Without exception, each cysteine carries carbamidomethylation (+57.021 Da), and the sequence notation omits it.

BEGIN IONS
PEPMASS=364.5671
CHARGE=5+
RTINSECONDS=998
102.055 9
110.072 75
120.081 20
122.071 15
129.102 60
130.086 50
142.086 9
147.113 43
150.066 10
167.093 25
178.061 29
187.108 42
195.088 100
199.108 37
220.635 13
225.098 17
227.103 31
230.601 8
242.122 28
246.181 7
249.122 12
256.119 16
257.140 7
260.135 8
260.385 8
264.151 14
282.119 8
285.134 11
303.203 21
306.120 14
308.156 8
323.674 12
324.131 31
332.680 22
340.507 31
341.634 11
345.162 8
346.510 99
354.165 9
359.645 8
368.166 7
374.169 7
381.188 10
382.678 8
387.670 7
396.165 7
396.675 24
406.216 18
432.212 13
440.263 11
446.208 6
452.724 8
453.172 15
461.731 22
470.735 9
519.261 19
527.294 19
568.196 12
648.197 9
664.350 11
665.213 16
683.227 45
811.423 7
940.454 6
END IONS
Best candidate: GHEEDDVPEFHSHGVK (99%)
Molecular formula: C78H111N23O28 | Precursor error: +1.2 ppm | Bonds covered: 14 of 15 | Source protein: Fibrinogen alpha chain (LOC106578169, A0A1S3N9Y0) | Location: 468-483 | Observed mass: 1817.799 Da | Order taken from the database: G1-H2
Peaks accounted for: y1 at 147.11 | y2 at 246.18 | y3 at 303.20 | y4 at 440.26 | y4^2+ at 220.64 | y5 at 527.29 | y5^2+ at 264.15 | y6 at 664.35 | y6^2+ at 332.68 | y7 at 811.42 | y7^2+ at 406.22 | y8 at 940.45 | y8^2+ at 470.74 | y9^2+ at 519.26 | y9^3+ at 346.51 | b2 at 195.09 | b3 at 324.13 | b4 at 453.17 | b5 at 568.20 | b6 at 683.23 | y1-18 at 129.10 | y1-17 at 130.09 | y6-18^2+ at 323.67 | y8-18^2+ at 461.73 | b3-18 at 306.12 | b6-18 at 665.21 | a2 at 167.09 | internal PE-28 at 199.11 | internal HS at 225.10 | internal PE at 227.10 | internal FH-28 at 257.14 | internal SHG at 282.12 | internal FH at 285.13 | internal PEF at 374.17 | internal SHGV at 381.19 | imm E at 102.06 | imm H at 110.07 | imm F at 120.08

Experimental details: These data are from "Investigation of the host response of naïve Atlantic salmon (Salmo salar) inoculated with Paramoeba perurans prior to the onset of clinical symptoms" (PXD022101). Organism: Salmo salar. Sample conditions: material: blood serum. The digest was prepared with trypsin. Run on Q Exactive, fragmented with HCD.